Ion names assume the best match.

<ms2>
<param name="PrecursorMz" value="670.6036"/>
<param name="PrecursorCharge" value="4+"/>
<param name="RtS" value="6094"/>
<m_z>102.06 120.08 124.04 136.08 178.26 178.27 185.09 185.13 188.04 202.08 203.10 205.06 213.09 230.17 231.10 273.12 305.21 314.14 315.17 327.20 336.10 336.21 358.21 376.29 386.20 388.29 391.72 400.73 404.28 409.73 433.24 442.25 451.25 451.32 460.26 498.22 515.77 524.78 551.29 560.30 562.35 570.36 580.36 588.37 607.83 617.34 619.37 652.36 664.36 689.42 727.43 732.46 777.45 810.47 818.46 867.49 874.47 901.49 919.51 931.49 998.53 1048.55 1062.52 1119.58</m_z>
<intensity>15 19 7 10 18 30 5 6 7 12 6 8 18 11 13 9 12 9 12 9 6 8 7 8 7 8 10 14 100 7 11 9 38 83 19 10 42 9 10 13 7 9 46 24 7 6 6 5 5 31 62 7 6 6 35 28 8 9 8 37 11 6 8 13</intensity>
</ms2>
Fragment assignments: 451.32 y1 +K(+304.21) | 580.36 y2 +E | 727.43 y3 +F | 874.47 y4 +M(+15.99) | 931.49 y5 +G | 1062.52 y6 +M | 404.28 b1 +(+304.21)-V | 588.37 b3 +PS | 689.42 b4 +T | 818.46 b5 +E | 919.51 b6 +T | 1048.55 b7 +E | 1119.58 b8 +A | 562.35 y2-H2O | 810.47 y4-CH4SO | 867.49 y5-CH4SO | 998.53 y6-CH4SO | 570.36 b3-H2O | 901.49 b6-H2O | 376.29 a1 | 185.09 internal PS | 185.13 internal AL | 202.08 internal SN | 203.10 internal TE-CO | 205.06 internal GM(+15.99) | 213.09 internal TE-H2O | 231.10 internal TE | 273.12 internal ASN | 315.17 internal SNL | 336.10 internal MGM(+15.99) | 386.20 internal LASN | 102.06 Imm-E | 120.08 Imm-F | 305.21 cleaved tag
Call: (+304.21)-VPSTETEALASNLMGM(+15.99)FEK(+304.21)
Probability: 0.99
Modifications: a TMTpro tag on the N-terminus, oxidation on M16 and a TMTpro tag on K19
Molecular formula: C104[13C]14H193N23[15N]4O38S2
Precursor mass error: +2.3 ppm
Matched intensity: 66%
Backbone bonds with an ion: 13 of 18
From protein: Rab GDP dissociation inhibitor alpha (Gdi1, P50396)
Residues: 119-137
Protein's organism: Mus musculus

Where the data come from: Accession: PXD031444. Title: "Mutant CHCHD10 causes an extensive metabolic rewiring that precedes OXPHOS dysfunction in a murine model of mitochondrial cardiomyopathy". The biological material was derived from Mus musculus. Conditions of this sample: material: heart. The protein sample was treated with trypsin for digestion. Mass spectrometer Orbitrap Fusion Lumos, fragmentation HCD.